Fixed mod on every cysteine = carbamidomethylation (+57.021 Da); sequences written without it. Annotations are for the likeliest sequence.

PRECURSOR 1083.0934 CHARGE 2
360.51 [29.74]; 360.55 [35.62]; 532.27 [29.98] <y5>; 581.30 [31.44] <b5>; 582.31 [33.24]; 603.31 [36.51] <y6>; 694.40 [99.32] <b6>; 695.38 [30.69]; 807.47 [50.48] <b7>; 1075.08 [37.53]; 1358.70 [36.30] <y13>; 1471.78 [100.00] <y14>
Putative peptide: KSVEHILSLLQNAEANAEAK (confidence 90%)
Modified residues: none
Elemental formula: C93H157N27O32
Monoisotopic mass: 2164.1488 Da
Error: +10.8 ppm
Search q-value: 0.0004
Protein: Large ribosomal subunit protein uL22 (rpl17, Q54NG2)
Taxon: Dictyostelium discoideum
Neutral mass: 2164.172 Da
Order not shown by the fragments: K1-H5, S8-E14, N16-K20

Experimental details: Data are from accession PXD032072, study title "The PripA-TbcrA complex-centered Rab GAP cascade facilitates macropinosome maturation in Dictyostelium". organism=Dictyostelium discoideum. The study identifies the PripA-TbcrA complex acting as a Rab GAP cascade during macropinosome maturation in Dictyostelium. Proteins bound to PripA-GFP were pulled down with anti-GFP beads, separated by SDS-PAGE, and each lane was cut into three slices for LC-MS/MS. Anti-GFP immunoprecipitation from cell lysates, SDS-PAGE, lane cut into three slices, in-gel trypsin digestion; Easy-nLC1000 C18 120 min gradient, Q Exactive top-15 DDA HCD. enzyme=trypsin. MS2 spectra: HCD, acquired on Q Exactive.